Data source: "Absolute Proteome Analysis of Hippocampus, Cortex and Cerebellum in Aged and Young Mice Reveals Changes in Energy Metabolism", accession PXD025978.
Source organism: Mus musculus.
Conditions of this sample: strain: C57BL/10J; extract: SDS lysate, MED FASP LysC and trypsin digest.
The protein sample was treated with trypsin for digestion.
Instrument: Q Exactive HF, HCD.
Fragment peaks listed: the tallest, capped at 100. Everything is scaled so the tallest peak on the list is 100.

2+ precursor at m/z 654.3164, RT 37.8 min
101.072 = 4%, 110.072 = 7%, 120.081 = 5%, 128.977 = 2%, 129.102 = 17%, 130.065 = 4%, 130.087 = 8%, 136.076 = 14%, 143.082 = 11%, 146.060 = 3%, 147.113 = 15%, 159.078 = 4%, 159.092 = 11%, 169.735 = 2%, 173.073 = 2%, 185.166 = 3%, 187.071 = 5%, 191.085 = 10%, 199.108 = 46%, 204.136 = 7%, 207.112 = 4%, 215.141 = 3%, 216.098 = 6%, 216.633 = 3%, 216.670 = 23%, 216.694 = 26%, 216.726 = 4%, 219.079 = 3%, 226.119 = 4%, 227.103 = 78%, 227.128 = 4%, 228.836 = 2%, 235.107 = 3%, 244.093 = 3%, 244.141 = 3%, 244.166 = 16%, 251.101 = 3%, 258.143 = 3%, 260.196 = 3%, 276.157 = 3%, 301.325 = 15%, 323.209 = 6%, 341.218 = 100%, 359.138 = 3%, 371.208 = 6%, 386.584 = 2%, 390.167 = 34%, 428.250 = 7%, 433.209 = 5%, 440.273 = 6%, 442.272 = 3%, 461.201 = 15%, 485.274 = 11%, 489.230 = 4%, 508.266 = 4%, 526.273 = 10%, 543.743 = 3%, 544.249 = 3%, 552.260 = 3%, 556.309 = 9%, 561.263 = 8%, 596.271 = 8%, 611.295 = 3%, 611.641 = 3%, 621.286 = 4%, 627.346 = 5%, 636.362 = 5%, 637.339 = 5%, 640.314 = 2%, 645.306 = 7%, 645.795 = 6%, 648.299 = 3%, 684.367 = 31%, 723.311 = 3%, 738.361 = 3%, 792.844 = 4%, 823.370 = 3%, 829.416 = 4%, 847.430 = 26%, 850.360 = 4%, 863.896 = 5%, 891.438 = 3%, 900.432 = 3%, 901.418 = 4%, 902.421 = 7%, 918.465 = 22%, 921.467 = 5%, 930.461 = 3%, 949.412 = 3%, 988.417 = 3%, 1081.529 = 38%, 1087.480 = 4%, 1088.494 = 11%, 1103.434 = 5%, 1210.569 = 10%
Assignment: PEYAYGAAGSPPK [almost certain]
Modifications: none | Molecular formula: C60H86N14O19 | Bond coverage: 12 of 12 | From protein: Peptidyl-prolyl cis-trans isomerase FKBP4 (Fkbp4, P30416) | Protein's organism: Mus musculus | Measured neutral mass: 1306.618 Da | Stretches of unproven order: none
Fragment ions:
129.102  y1-H2O
130.087  y1-NH3
136.076  imm. Y
143.082  int AA
147.113  y1
199.108  a2
207.112  int YA-CO
216.098  int AGS
227.103  b2
235.107  int YA
244.166  y2
323.209  y3-H2O
341.218  y3
390.167  b3
428.250  y4
433.209  a4
461.201  b4
485.274  y5
556.309  y6
627.346  y7
645.306  precursor-H2O 2+
684.367  y8
823.370  b8
829.416  y9-H2O
847.430  y9
918.465  y10
949.412  b10-H2O
1081.529  y11
1210.569  y12